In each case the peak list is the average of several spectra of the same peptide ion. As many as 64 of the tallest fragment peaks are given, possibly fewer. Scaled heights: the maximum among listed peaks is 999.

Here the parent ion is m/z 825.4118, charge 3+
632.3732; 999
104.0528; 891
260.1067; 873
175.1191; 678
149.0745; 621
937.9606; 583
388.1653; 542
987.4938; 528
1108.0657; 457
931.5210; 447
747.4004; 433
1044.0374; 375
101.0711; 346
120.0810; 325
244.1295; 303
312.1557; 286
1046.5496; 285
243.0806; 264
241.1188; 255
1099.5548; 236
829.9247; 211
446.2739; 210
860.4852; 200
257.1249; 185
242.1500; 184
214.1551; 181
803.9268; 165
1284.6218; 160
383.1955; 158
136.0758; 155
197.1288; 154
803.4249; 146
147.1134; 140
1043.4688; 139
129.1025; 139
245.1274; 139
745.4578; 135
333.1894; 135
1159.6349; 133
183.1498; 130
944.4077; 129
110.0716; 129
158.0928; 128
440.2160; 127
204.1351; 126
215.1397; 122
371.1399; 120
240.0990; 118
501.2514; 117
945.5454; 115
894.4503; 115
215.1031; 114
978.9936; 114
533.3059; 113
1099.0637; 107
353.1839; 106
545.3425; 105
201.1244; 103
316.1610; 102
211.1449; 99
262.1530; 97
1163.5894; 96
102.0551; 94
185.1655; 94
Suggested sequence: MQQLVSEFQTTLDALDSVIASR plus a sodium ion in place of a proton (+21.982 Da), site not determined (prob. 0.99)
Source protein: Flagellar assembly protein FliH (fliH, P31068)
Protein's organism: Escherichia coli
Peak assignments:
- 101.0711: Imm-Q
- 104.0528: Imm-M
- 120.0810: Imm-F
- 158.0928: y1-NH3
- 175.1191: y1
- 197.1288: int TL-H2O
- 214.1551: int QL-CO
- 215.1397: int TL
- 242.1500: int QL
- 243.0806: b2-NH3
- 245.1274: y2-NH3
- 257.1249: int QQ
- 260.1067: b2
- 262.1530: y2
- 316.1610: y3-NH3
- 333.1894: y3
- 371.1399: b3-NH3
- 388.1653: b3
- 446.2739: y4
- 501.2514: b4
- 545.3425: y5
- 632.3732: y6
- 747.4004: y7
- 860.4852: y8
- 894.4503: y16(2+)
- 931.5210: y9
- 937.9606: y17(2+)
- 987.4938: y18(2+)
- 1044.0374: y19(2+)
- 1046.5496: y10
- 1099.0637: y20-H2O(2+)
- 1099.5548: y20-NH3(2+)
- 1108.0657: y20(2+)
- 1159.6349: y11
- 1163.5894: y21-NH3(2+)

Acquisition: Organism of origin: Escherichia coli. The fragments were produced by HCD.